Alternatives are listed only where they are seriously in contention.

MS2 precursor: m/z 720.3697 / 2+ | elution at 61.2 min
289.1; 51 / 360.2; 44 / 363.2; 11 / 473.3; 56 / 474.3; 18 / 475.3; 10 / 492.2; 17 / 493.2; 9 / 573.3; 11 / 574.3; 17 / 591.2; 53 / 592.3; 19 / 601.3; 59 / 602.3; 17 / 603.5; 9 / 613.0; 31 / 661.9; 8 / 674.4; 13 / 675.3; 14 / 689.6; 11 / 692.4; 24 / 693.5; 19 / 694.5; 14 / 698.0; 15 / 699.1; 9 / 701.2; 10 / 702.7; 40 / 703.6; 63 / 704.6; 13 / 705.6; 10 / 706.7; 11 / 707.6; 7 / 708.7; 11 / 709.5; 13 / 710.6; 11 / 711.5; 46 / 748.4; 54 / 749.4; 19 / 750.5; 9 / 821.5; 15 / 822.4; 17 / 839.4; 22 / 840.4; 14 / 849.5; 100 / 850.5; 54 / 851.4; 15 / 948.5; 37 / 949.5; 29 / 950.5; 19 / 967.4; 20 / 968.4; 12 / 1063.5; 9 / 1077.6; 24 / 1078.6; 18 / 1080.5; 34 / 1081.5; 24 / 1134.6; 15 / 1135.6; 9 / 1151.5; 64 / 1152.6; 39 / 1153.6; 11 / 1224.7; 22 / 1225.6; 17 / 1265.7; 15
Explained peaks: y2 (289.1), y3 (360.2), y4 (473.3), y5 (601.3), y6 (748.4), y7 (849.5), y8 (948.5), y9 (1077.6), y10 (1224.7), y10^2+ (613.0), b3 (363.2), b4 (492.2), b5 (591.2), b6 (692.4), b7 (839.4), b8 (967.4), b9 (1080.5), b10 (1151.5), b11 (1265.7), b5-H2O (573.3), b5-NH3 (574.3), b6-H2O (674.4), b6-NH3 (675.3), b7-H2O (821.5), b7-NH3 (822.4), b9-NH3 (1063.5), b10-NH3 (1134.6), p-H2O^2+ (711.5), b5 iso1 (592.3), y5 iso1 (602.3), y6 iso1 (749.4), b7 iso1 (840.4), y7 iso1 (850.5), b8 iso1 (968.4), y9 iso1 (1078.6), b9 iso1 (1081.5), b10-NH3 iso1 (1135.6), b10 iso1 (1152.6), y10 iso1 (1225.6)
Suggested sequence: TNFEVTFQLANR [0.99]
Modified residues: none; Theoretical neutral mass: 1438.7205 Da; Backbone bonds with an ion: 10 of 11; Residues whose order the peaks leave open: T1-N2

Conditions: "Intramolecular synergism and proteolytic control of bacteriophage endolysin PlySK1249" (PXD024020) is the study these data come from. The study covers Streptococcus agalactiae FSL S3-026 and Streptococcus dysgalactiae subsp. equisimilis SK1249. Proteins were subjected to digestion with trypsin. Fragment tolerance: 0.5 m/z.